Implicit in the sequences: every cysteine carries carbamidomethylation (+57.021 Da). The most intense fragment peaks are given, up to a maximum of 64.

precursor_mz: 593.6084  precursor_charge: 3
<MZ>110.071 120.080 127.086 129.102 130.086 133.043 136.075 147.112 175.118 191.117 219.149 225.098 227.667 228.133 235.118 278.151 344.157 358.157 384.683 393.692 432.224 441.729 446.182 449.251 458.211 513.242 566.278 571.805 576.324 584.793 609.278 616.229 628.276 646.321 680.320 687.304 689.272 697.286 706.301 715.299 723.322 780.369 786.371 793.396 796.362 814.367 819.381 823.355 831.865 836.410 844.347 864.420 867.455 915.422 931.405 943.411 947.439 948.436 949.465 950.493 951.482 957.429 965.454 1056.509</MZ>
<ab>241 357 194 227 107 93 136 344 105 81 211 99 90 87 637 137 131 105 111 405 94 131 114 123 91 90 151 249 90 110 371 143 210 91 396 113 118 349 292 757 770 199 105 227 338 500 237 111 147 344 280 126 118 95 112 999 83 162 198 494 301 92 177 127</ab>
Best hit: VFEHDSVELNCK[Carbamyl]MK - high, 90%
Modified residues: carbamylation on K12
Mass error: -5.3 ppm
Intensity explained: 55%
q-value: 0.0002
Protein match: S-formylglutathione hydrolase (ESD, P10768)
Residues: 18-31
Taxon: Homo sapiens
Precursor neutral mass: 1777.803 Da
Order taken from the database: V1-H4, D5-S6
Labelled peaks: 943.411 [b8], 723.322 [y5], 715.299 [b6], 814.367 [b7], 609.278 [y4], 120.080 [Imm-F], 697.286 [b6-H2O], 147.112 [y1], 836.410 [y6], 796.362 [b7-H2O], 706.301 [y5-NH3], 110.071 [Imm-H], 819.381 [y6-NH3], 129.102 [y1-H2O], 219.149 [a2], 965.454 [y7], 831.865 [y13-NH3^2], 278.151 [y2], 449.251 [y3], 446.182 [internal NCK[Carbamyl]], 687.304 [a6], 130.086 [y1-NH3], 358.157 [b6^2], 786.371 [a7], 432.224 [y3-NH3], 133.043 [Imm-C(cam)], 513.242 [b4], 228.133 [internal LN], 947.439 [y7-H2O]

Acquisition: Sample source (organism): Homo sapiens. The sample: material: colon biopsy tissue; clinical group: severe ulcerative colitis; treatment: none (no infliximab history). The proteins underwent trypsin digestion. The measurements used Orbitrap Exploris 480 as the mass spectrometer and HCD for fragmentation.